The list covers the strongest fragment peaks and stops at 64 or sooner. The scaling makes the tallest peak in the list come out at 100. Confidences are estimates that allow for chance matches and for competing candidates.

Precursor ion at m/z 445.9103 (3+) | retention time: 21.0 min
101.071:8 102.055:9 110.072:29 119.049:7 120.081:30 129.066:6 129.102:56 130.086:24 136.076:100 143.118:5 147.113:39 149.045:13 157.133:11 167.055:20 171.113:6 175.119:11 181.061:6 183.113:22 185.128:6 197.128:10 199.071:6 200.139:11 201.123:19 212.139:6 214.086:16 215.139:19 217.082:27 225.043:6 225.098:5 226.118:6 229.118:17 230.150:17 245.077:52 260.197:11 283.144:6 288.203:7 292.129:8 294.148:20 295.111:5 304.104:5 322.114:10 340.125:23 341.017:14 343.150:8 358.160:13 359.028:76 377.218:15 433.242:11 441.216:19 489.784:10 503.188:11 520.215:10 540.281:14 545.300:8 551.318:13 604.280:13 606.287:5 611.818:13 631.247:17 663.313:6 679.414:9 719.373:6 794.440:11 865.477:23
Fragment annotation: {"Y immonium": 136.076, "y1-18": 129.102, "y1": 147.113, "y1-17": 130.086, "y7": 865.477, "a2": 201.123, "b2": 229.118, "b3": 358.160, "y4": 551.318, "y10(2+)": 611.818, "y7(2+)": 433.242, "y6": 794.440, "y2": 260.197, "y8(2+)": 489.784, "y5": 679.414, "E immonium": 102.055, "Q immonium": 101.071, "y9-18(2+)": 545.300}
Potential peptides:
1. LDEIADKYQIK | near certain
PTMs: none | Formula: C60H98N14O20 | Intensity explained: 38% | Bonds covered: 9 of 10 | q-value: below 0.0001 | Taxon: Aliivibrio salmonicida | Neutral mass: 1334.709 Da | Stretches of unproven order: Y8-Q9
Looks chimeric with: DSHYQVYFM(ox)K (3+), giving y2 294.148, b3 340.125, y3 441.216, b4 503.188, y4 604.280, b5 631.247

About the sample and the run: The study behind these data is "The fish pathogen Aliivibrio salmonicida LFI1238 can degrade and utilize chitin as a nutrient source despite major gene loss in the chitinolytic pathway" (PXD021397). The sample is from Aliivibrio salmonicida LFI1238. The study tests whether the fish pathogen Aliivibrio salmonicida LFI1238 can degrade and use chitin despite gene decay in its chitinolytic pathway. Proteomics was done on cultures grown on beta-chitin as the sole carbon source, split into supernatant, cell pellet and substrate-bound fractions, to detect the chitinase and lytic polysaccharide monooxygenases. The sample: strain: LFI1238; medium: minimal medium with 1% beta-chitin as sole carbon source; time: mid-exponential phase. Cleavage enzyme: trypsin. The fragmentation method was HCD, and the measurements were made on Q Exactive.